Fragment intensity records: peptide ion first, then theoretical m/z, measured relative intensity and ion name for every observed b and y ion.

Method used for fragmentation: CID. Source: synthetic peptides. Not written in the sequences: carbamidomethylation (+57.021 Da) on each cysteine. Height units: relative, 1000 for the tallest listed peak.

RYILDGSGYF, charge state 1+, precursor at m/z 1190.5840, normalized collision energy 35
546.340|40 b4,661.367|1000 b5,862.442|20 b8
1025.505|60 b9

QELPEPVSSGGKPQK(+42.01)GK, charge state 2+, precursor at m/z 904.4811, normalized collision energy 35
258.108|20 b2,371.193|130 b3,374.240|50 y3
468.245|40 b4,502.298|10 y4,508.280|50 y10²⁺
557.814|20 y11²⁺,597.288|120 b5,599.351|510 y5
605.309|70 b12²⁺,606.341|580 y12²⁺,653.836|20 b13²⁺
670.862|20 y13²⁺,694.341|10 b6,717.865|30 b14²⁺
719.388|1000 y14²⁺,727.446|30 y6,775.930|750 y15²⁺
784.468|40 y7,793.409|80 b7,802.918|20 b15²⁺
831.428|140 b16²⁺,840.452|340 y16²⁺,841.489|160 y8
880.441|40 b8,928.521|140 y9,967.473|30 b9
1015.553|440 y10,1081.516|10 b11,1114.621|20 y11
1209.611|100 b12,1211.674|660 y12,1340.717|30 y13
1434.722|20 b14,1437.770|340 y14,1550.854|40 y15
1604.828|20 b15

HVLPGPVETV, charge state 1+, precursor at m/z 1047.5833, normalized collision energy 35
504.293|20 b5,544.298|50 y5,601.346|20 b6
698.372|1000 y7,700.414|40 b7,811.456|530 y8
829.457|80 b8,930.504|80 b9

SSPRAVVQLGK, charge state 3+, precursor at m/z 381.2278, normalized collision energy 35
147.113|40 y1,175.071|90 b2,272.124|10 b3
299.669|20 b6²⁺,317.218|20 y3,349.203|10 b7²⁺
428.225|10 b4,445.277|30 y4,484.306|1000 y9²⁺
527.822|20 y10²⁺,544.345|30 y5

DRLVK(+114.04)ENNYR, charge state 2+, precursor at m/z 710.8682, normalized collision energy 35
272.135|10 b2,338.182|10 y2,452.225|10 y3
484.288|30 b4,566.268|90 y4,623.812|10 b9²⁺
653.355|1000 y9²⁺,695.311|30 y5,726.426|10 b5
855.468|60 b6,937.449|50 y6,969.511|10 b7
1036.517|30 y7,1083.554|20 b8,1149.601|40 y8
1246.617|20 b9